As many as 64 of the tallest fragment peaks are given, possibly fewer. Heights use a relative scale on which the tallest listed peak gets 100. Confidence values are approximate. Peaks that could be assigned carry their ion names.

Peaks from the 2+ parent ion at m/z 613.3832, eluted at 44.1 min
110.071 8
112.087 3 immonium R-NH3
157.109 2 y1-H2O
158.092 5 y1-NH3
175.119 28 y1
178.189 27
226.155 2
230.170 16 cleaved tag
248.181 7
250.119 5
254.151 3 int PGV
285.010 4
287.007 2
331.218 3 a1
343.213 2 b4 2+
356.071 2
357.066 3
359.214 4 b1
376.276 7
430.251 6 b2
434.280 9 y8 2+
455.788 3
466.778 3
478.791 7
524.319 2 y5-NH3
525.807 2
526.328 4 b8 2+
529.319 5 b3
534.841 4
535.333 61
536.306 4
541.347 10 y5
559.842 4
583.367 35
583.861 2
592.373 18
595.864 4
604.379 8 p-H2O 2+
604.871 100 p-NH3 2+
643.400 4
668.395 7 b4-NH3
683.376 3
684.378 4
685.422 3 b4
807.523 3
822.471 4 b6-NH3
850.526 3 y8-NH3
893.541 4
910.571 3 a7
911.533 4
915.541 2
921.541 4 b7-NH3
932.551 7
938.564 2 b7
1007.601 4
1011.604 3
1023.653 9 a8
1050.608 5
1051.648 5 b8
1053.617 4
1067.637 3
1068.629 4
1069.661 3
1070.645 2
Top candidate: (+229.16)-EAVRPGVLR (98%)
Theoretical neutral mass: 1224.7505 Da | Precursor mass error: +1.1 ppm | Bonds covered: 6 of 8 | Species: Homo sapiens | Measured neutral mass: 1224.752 Da | Order taken from the database: P5-V7

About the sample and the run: The sample was obtained from Homo sapiens. Cleaved with trypsin. Instrument: Q Exactive (fragmentation by HCD).